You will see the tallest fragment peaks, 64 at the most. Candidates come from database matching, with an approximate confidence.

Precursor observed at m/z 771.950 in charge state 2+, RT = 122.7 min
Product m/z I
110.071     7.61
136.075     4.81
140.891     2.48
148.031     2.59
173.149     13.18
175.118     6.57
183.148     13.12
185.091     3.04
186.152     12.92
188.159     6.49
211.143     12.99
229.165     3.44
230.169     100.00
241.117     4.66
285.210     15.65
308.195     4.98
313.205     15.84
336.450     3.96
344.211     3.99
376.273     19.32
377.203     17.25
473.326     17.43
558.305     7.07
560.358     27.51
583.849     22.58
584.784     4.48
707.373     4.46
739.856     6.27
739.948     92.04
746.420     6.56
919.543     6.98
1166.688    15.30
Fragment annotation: 376.273: y1+ +K[TMT6plex] | 473.326: y2+ +P | 560.358: y3+ +S | 746.420: y5+ +AD | 1166.688: y9+ | 583.849: y9++ | 377.203: b1+ +[TMT6plex]-M[Oxidation] | 919.543: b7-CH4SO+ | 739.948: parent-CH4SO++ | 308.195: int. PPL | 230.169: tag ion
Sequences that fit: {"[TMT6plex]-M[Oxidation]PPLIADSPK[TMT6plex]": 0.99}
Elemental formula: C64[13C]8H121N13[15N]2O19S; Backbone bonds with an ion: 5 of 9; Order not fixed by the main ion series: P2-I5, A6-D7

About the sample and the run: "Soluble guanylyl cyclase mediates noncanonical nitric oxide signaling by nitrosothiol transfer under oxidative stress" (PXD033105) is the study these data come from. The study's record names Mus musculus and Rattus norvegicus. The protease used was trypsin. Acquired on Q Exactive HF.